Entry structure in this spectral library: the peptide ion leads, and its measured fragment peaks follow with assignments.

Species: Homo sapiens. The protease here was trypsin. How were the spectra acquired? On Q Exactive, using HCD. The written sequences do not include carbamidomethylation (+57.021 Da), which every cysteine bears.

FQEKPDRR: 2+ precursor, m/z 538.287
112.0871 12 immonium R-NH3
120.0808 53 immonium F
129.1022 27
134.5670 9
157.1083 8 y1-H2O
165.1022 33
175.1189 86 y1
240.1341 35 internal EK-H2O
258.1447 23 internal EK
259.1075 14 b2-NH3
263.1388 11
276.1340 50 b2
276.1549 16
313.2093 21 y2-H2O
314.1932 14 y2-NH3
331.2196 100 y2
336.2007 49 y5^2+
400.7219 12 y6^2+
405.1763 26 b3
439.2181 11
447.2321 8
456.2382 11 y7-NH3^2+
464.7513 18 y7^2+
470.2269 8 internal EKPD
508.2691 13
512.2534 9
520.7669 17
521.2480 11
525.2887 20 y4-H2O
526.2718 28 y4-NH3
529.2803 51 precursor-H2O^2+
529.7735 81 precursor-NH3^2+
543.2991 24 y4
654.3676 10 y5-NH3
745.3499 78 b6
782.4243 10 y6-H2O
783.4105 24 y6-NH3
800.4362 13 y6
901.4510 29 b7
919.4626 26
Estimated confidence: confident

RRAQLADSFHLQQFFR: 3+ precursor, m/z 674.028
110.0715 28 immonium H
120.0808 14 immonium F
129.1021 7
169.1333 6
175.1188 22 y1
217.1368 10
370.2376 7
406.2298 100 b7^2+
449.7453 9 b8^2+
488.2610 20 y7^2+
509.2825 11
517.9409 5
523.2798 10 b9^2+
577.8108 17
583.2972 9 b10-NH3^2+
591.8088 27 b10^2+
597.3141 11 y4
605.3110 8 y9^2+
634.3506 5
648.3502 11 b11^2+
654.3463 6
660.0178 11
662.3455 5
668.0206 17 precursor-H2O^3+
668.3502 74 precursor-NH3^3+
712.3795 8 b12^2+
725.3710 38 y5
794.4282 8 b7-NH3
811.4517 8 b7
838.4551 46 y6
849.9453 5 b14^2+
923.4800 6 b15^2+
923.9781 8 y15-NH3^2+
924.5626 24
932.4860 7 y15^2+
975.5141 22 y7
981.0081 6
1028.5262 12 b9-NH3
1045.5553 5 b9
1209.6140 47 y9
Estimated confidence: confident

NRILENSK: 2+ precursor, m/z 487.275
110.0715 18
112.0868 11 immonium R-NH3
129.1022 100 y1-H2O
130.0862 41 y1-NH3
136.0757 15
147.1127 53 y1
158.0917 13
175.1190 73
216.1344 18 y2-H2O
223.1547 13
229.1296 23
230.1251 18
234.1449 48 y2
251.1501 27
254.1248 20 b2-NH3
271.1509 20 b2
272.1720 21
313.1496 11
331.1600 13 y3-NH3
348.1868 20 y3
384.2338 12 b3
469.7543 19
470.2490 14
478.2648 40 precursor-H2O^2+
478.7613 74 precursor-NH3^2+
497.3186 47 b4
522.2769 11
547.2828 17
590.3136 11 y5
598.3671 19 a5
626.3613 89 b5
685.3403 11
703.3971 16 y6
712.4093 11 a6
740.4033 81 b6
770.4267 11
799.4384 45 a7
809.4244 11 b7-H2O
827.4358 25 b7
845.4488 22
Estimated confidence: confident

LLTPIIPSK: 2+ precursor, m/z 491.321
110.0714 16
120.0808 13
129.1022 74 y1-H2O
130.0862 12 y1-NH3
136.0754 5
147.1127 22 y1
169.0972 6
169.1334 5
183.1492 13 internal PI-CO
186.1236 26
199.1076 6 internal TP
199.1804 73 a2
211.1440 20 internal PI
215.1388 8 internal LT
227.1752 48 b2
234.1447 8 y2
294.1811 6 internal LTP-H2O
300.1667 7
312.1914 16 internal LTP
313.1861 8 y3-H2O
324.2275 8 internal PII
327.7126 33 y6^2+
328.2188 8 b3
331.1972 100 y3
369.2310 9 y7-H2O^2+
378.2364 6 y7^2+
397.2808 5 a4
398.2150 6
425.2747 12 b4
444.2810 22 y4
469.2508 5
482.7509 5
557.3654 10 y5
583.2937 19
654.4172 41 y6
682.3620 15
755.4647 26 y7
778.3939 5
779.3804 6
796.4044 32
Estimated confidence: confident